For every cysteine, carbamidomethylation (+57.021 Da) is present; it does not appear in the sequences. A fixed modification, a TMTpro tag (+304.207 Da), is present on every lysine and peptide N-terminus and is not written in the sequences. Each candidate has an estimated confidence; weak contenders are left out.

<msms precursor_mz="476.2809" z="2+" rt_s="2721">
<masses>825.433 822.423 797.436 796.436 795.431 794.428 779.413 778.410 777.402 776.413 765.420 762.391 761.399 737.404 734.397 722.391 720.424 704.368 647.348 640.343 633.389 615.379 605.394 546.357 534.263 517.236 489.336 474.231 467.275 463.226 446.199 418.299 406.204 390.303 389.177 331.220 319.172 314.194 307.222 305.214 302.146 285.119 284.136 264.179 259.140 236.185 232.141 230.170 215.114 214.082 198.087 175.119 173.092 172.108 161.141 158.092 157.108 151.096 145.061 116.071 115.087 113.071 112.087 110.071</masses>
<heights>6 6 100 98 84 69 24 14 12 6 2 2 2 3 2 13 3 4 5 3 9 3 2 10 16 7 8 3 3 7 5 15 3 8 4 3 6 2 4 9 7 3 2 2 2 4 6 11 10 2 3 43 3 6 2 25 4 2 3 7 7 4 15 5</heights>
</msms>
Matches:
1. LAGSSGR: 0.99
Elemental formula: C33[13C]7H71N11[15N]2O13
Calculated monoisotopic mass: 950.5470 Da
Precursor mass error: +0.3 ppm
Explained intensity: 30%
Bonds covered: 6 of 6
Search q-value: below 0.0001
Protein: Plakophilin-2 (PKP2, Q99959)
Stretches of unproven order: none
Explained peaks:
175.119 y1
158.092 y1-NH3
534.263 y6
112.087 immonium R-NH3
418.299 b1
546.357 b3
215.114 y2-NH3
305.214 tag ion
633.389 b4
489.336 b2
390.303 a1
302.146 y3-NH3
517.236 y6-NH3
463.226 y5
232.141 y2
319.172 y3
446.199 y5-NH3
389.177 y4-NH3
157.108 y1-H2O
467.275 parent-H2O 2+
720.424 b5
406.204 y4
615.379 b4-H2O
605.394 a4

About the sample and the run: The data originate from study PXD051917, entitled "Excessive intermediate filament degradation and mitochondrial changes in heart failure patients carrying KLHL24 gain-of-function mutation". Sample from Homo sapiens. The proteins had been digested by trypsin. Data were collected with HCD fragmentation on Orbitrap Exploris 480.